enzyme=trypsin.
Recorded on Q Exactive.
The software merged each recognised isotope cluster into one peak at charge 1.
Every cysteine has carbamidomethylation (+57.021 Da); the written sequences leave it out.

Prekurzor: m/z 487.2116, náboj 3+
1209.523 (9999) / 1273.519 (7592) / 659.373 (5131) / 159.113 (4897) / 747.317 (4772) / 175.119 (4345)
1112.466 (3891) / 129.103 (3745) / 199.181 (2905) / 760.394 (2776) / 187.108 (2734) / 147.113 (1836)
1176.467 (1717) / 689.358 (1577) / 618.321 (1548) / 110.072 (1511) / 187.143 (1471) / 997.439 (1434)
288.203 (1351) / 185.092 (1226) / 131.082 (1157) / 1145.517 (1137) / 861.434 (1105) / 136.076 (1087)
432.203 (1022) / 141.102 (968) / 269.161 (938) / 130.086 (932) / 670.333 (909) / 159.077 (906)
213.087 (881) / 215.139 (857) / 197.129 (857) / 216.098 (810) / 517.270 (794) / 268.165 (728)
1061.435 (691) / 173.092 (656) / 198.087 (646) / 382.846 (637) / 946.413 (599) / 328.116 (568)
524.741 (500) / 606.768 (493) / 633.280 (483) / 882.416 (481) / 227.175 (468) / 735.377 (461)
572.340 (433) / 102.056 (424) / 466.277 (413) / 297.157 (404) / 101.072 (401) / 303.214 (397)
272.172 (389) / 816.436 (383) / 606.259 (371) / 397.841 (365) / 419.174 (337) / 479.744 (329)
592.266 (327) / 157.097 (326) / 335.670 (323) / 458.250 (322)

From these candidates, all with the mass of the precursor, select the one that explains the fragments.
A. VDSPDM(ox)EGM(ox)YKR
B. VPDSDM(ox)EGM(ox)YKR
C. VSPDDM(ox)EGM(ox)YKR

Pick C, VSPDDM(ox)EGM(ox)YKR. Matched fragment ions of the b and y series: 7 for A, 8 for B and 10 for C.

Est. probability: 0.99
Peak labels: 102.056 (E immonium), 136.076 (Y immonium), 159.113 (a2), 175.119 (y1), 187.108 (b2), 303.214 (y2), 328.116 (int(PDD)), 335.670 (y5²⁺), 466.277 (y3), 670.333 (y5), 735.377 (y6-CH4SO), 882.416 (y7-CH4SO), 946.413 (y7), 997.439 (y8-CH4SO), 1061.435 (y8), 1112.466 (y9-CH4SO), 1176.467 (y9), 1209.523 (y10-CH4SO), 1273.519 (y10)